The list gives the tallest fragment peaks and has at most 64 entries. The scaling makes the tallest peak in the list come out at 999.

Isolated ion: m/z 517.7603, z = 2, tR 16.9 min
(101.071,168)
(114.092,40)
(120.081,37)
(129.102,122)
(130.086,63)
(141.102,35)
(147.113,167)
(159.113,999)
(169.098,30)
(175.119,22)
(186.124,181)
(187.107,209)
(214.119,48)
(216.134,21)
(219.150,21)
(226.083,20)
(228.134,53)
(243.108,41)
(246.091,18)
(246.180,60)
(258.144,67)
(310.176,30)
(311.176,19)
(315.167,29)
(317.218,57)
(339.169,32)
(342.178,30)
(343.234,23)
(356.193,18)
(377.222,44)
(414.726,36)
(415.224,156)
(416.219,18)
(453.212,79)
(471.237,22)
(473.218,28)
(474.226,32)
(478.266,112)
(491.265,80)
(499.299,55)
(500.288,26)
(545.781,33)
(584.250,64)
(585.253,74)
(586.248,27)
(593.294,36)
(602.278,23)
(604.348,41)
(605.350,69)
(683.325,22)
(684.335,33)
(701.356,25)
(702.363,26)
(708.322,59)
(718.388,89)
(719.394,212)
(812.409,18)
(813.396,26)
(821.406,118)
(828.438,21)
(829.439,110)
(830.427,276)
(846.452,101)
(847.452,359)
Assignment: NVIDDPAYK [99%]
Mods: none
Precursor mass error: -1.9 ppm
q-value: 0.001
Protein: Sulfatase (Amuc_1074, B2UR15)
Precursor neutral mass: 1033.506 Da
Residues whose order the peaks leave open: N1-V2, P6-A7
Peaks accounted for:
y1: 147.113
y2: 310.176
y4: 478.266
y5: 593.294
y6: 708.322
y7: 821.406
b2: 214.119
y1-H2O: 129.102
y1-NH3: 130.086
a2: 186.124
Probably mixed in: SVQNLNMVK (2+, m/z 516.78): b2 187.107, y2 246.180, b3 315.167, y3 377.222, y4 491.265, y5 604.348, y6 718.388, y7 846.452

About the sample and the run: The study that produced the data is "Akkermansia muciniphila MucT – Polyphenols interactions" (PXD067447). This one is from Akkermansia muciniphila ATCC BAA-835. The sample: strain: MucT (ATCC BAA-835); material: cells; medium: basal medium; treatment: vehicle control; time: 21 h. Protein cleavage by trypsin. Run on Orbitrap Exploris 480, fragmented with HCD.